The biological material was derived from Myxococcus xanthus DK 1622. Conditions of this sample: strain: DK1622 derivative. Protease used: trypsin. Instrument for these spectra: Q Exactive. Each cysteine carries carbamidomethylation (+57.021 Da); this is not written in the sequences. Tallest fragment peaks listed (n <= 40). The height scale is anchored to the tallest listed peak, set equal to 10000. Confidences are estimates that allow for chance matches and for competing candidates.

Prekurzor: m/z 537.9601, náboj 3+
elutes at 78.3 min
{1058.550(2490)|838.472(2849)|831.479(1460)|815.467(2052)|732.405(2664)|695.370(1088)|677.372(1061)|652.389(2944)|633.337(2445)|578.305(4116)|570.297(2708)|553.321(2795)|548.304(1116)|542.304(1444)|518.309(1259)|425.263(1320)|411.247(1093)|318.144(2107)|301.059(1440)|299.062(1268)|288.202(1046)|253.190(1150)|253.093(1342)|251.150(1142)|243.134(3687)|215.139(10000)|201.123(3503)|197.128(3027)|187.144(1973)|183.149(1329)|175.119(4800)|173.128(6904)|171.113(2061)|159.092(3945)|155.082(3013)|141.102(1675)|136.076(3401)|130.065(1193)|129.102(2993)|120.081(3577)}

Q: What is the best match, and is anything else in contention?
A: EILTPGYWVQHLR (99%)

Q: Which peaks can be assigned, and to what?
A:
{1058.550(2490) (y8)|838.472(2849) (y6)|831.479(1460) (none)|815.467(2052) (none)|732.405(2664) (none)|695.370(1088) (none)|677.372(1061) (none)|652.389(2944) (y5)|633.337(2445) (none)|578.305(4116) (y9++)|570.297(2708) (none)|553.321(2795) (y4)|548.304(1116) (none)|542.304(1444) (none)|518.309(1259) (none)|425.263(1320) (y3)|411.247(1093) (none)|318.144(2107) (int. PGY)|301.059(1440) (none)|299.062(1268) (none)|288.202(1046) (y2)|253.190(1150) (none)|253.093(1342) (none)|251.150(1142) (int. HL)|243.134(3687) (b2)|215.139(10000) (a2)|201.123(3503) (none)|197.128(3027) (none)|187.144(1973) (none)|183.149(1329) (none)|175.119(4800) (y1)|173.128(6904) (none)|171.113(2061) (none)|159.092(3945) (imm. W)|155.082(3013) (int. PG)|141.102(1675) (none)|136.076(3401) (imm. Y)|130.065(1193) (none)|129.102(2993) (none)|120.081(3577) (none)}

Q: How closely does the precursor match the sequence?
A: m/z calculated: 537.9596. Resulting error: +1.0 ppm.

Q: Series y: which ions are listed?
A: y1, y2, y3, y4, y5, y6, y8 and y9.

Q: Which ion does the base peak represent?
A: m/z 215.139 is a2: the first 2 residues (EI), charge 1+, minus CO.